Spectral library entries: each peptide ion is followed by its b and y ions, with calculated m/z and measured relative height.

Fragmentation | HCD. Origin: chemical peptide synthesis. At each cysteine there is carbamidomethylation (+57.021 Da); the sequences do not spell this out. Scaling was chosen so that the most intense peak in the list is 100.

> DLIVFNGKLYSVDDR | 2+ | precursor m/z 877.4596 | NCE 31
175.119 Th / 28 (y1)
229.118 Th / 72 (b2)
290.146 Th / 66 (y2)
342.202 Th / 100 (b3)
405.173 Th / 10 (y3)
441.271 Th / 31 (b4)
504.241 Th / 4 (y4)
526.772 Th / 2 (y9++)
583.794 Th / 6 (y10++)
588.339 Th / 4 (b5)
591.273 Th / 19 (y5)
657.328 Th / 31 (y11++)
706.862 Th / 38 (y12++)
754.337 Th / 29 (y6)
759.404 Th / 3 (b7)
763.404 Th / 21 (y13++)
819.946 Th / 10 (y14++)
867.421 Th / 37 (y7)
887.499 Th / 3 (b8)
995.516 Th / 12 (y8)
1000.583 Th / 7 (b9)
1052.537 Th / 35 (y9)
1163.646 Th / 3 (b10)
1166.580 Th / 48 (y10)
1313.648 Th / 71 (y11)
1349.746 Th / 2 (b12)
1412.717 Th / 34 (y12)
1464.773 Th / 6 (b13)
1525.801 Th / 3 (y13)

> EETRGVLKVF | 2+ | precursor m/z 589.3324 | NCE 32
166.086 Th / 62 (y1)
259.092 Th / 1 (b2)
265.155 Th / 37 (y2)
393.250 Th / 8 (y3)
457.259 Th / 7 (b8++)
460.290 Th / 8 (y8++)
506.793 Th / 89 (b9++)
672.331 Th / 28 (b6)
785.415 Th / 90 (b7)
913.510 Th / 100 (b8)
919.572 Th / 3 (y8)

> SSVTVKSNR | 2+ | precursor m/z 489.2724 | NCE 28
175.071 Th / 20 (b2)
175.119 Th / 30 (y1)
352.706 Th / 50 (y6++)
375.187 Th / 20 (b4)
376.194 Th / 40 (y3)
402.240 Th / 40 (y7++)
445.756 Th / 20 (y8++)
504.289 Th / 80 (y4)
603.357 Th / 50 (y5)
704.405 Th / 100 (y6)
803.473 Th / 20 (y7)

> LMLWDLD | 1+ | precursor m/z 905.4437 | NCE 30
245.132 Th / 100 (b2)
247.129 Th / 16 (y2)
358.216 Th / 48 (b3)
544.295 Th / 13 (b4)
548.235 Th / 10 (y4)
659.322 Th / 17 (b5)
772.406 Th / 8 (b6)

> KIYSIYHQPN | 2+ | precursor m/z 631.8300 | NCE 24
133.061 Th / 11 (y1)
230.114 Th / 100 (y2)
242.186 Th / 13 (b2)
358.172 Th / 7 (y3)
405.250 Th / 6 (b3)
492.282 Th / 3 (b4)
495.231 Th / 7 (y4)
517.277 Th / 27 (b8++)
565.803 Th / 9 (b9++)
567.783 Th / 3 (y9++)
605.366 Th / 13 (b5)
658.294 Th / 15 (y5)
768.429 Th / 6 (b6)
858.410 Th / 13 (y7)
905.488 Th / 15 (b7)
1021.474 Th / 37 (y8)
1033.547 Th / 67 (b8)
1134.558 Th / 16 (y9)

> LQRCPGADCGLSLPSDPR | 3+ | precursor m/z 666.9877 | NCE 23
242.150 Th / 3 (b2)
272.172 Th / 100 (y2)
286.145 Th / 15 (y5++)
342.687 Th / 5 (y6++)
392.200 Th / 3 (b7++)
398.251 Th / 2 (b3)
449.714 Th / 3 (b8++)
474.231 Th / 3 (y4)
529.729 Th / 8 (b9++)
551.271 Th / 3 (y10++)
558.240 Th / 18 (b10++)
571.283 Th / 100 (y5)
614.782 Th / 47 (b11++)
644.304 Th / 3 (y12++)
658.298 Th / 40 (b12++)
684.367 Th / 17 (y6)
714.840 Th / 35 (b13++)
721.341 Th / 3 (y14++)
771.400 Th / 55 (y7)
783.393 Th / 5 (b7)
864.396 Th / 45 (b16++)
879.406 Th / 7 (y16++)
884.484 Th / 5 (y8)
898.420 Th / 7 (b8)
941.505 Th / 8 (y9)
1101.536 Th / 2 (y10)
1115.472 Th / 5 (b10)
1228.556 Th / 3 (b11)
1428.672 Th / 8 (b13)

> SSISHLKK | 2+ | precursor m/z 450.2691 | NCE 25
147.113 Th / 45 (y1)
175.071 Th / 28 (b2)
275.208 Th / 16 (y2)
288.155 Th / 3 (b3)
363.237 Th / 50 (y6++)
377.216 Th / 3 (b7++)
388.292 Th / 13 (y3)
406.753 Th / 37 (y7++)
512.246 Th / 16 (b5)
525.351 Th / 19 (y4)
612.383 Th / 100 (y5)
625.330 Th / 36 (b6)
725.467 Th / 54 (y6)
753.425 Th / 39 (b7)
812.499 Th / 4 (y7)

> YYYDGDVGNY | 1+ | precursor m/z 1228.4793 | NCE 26
296.124 Th / 8 (y2)
327.134 Th / 40 (b2)
353.146 Th / 16 (y3)
452.214 Th / 18 (y4)
490.197 Th / 17 (b3)
567.241 Th / 6 (y5)
605.224 Th / 28 (b4)
624.262 Th / 17 (y6)
662.246 Th / 15 (b5)
739.289 Th / 19 (y7)
777.273 Th / 100 (b6)
876.341 Th / 71 (b7)
902.353 Th / 44 (y8)
933.362 Th / 28 (b8)
1047.405 Th / 35 (b9)
1065.416 Th / 6 (y9)

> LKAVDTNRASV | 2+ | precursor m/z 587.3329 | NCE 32
205.118 Th / 2 (y2)
242.186 Th / 28 (b2)
313.223 Th / 13 (b3)
412.292 Th / 4 (b4)
432.257 Th / 1 (y4)
449.759 Th / 1 (b8++)
485.277 Th / 2 (b9++)
527.319 Th / 4 (b5)
528.793 Th / 3 (b10++)
530.791 Th / 39 (y10++)
546.299 Th / 3 (y5)
647.347 Th / 21 (y6)
762.374 Th / 32 (y7)
861.442 Th / 32 (y8)
932.480 Th / 100 (y9)
1060.575 Th / 2 (y10)

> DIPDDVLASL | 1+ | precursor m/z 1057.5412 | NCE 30
132.102 Th / 2 (y1)
219.134 Th / 13 (y2)
229.118 Th / 6 (b2)
290.171 Th / 3 (y3)
326.171 Th / 6 (b3)
403.255 Th / 4 (y4)
441.198 Th / 17 (b4)
556.225 Th / 15 (b5)
655.293 Th / 100 (b6)
768.377 Th / 16 (b7)
829.430 Th / 24 (y8)
839.415 Th / 14 (b8)
926.447 Th / 4 (b9)

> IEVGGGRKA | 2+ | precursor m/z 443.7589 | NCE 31
216.140 Th / 5 (y4++)
218.150 Th / 1 (y2)
243.134 Th / 58 (b2)
244.651 Th / 2 (y5++)
273.161 Th / 10 (y6++)
322.696 Th / 16 (y7++)
387.217 Th / 5 (y8++)
431.272 Th / 2 (y4)
488.294 Th / 10 (y5)
545.315 Th / 81 (y6)
644.384 Th / 100 (y7)
773.426 Th / 30 (y8)

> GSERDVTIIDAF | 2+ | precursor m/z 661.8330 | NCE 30
166.086 Th / 52 (y1)
237.123 Th / 33 (y2)
352.150 Th / 7 (y3)
373.177 Th / 4 (b7++)
429.719 Th / 14 (b8++)
465.234 Th / 4 (y4)
486.261 Th / 5 (b9++)
543.775 Th / 8 (b10++)
545.231 Th / 3 (b5)
644.300 Th / 14 (b6)
745.348 Th / 46 (b7)
858.432 Th / 100 (b8)
971.516 Th / 44 (b9)
1086.543 Th / 55 (b10)
1157.580 Th / 18 (b11)

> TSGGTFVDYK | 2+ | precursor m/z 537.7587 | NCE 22
147.113 Th / 4 (y1)
189.087 Th / 64 (b2)
246.108 Th / 2 (b3)
303.130 Th / 4 (b4)
310.176 Th / 20 (y2)
404.178 Th / 3 (b5)
425.203 Th / 9 (y3)
487.235 Th / 11 (y9++)
524.271 Th / 6 (y4)
551.246 Th / 1 (b6)
650.314 Th / 2 (b7)
671.340 Th / 12 (y5)
765.341 Th / 8 (b8)
772.388 Th / 7 (y6)
829.409 Th / 12 (y7)
886.430 Th / 100 (y8)
973.463 Th / 16 (y9)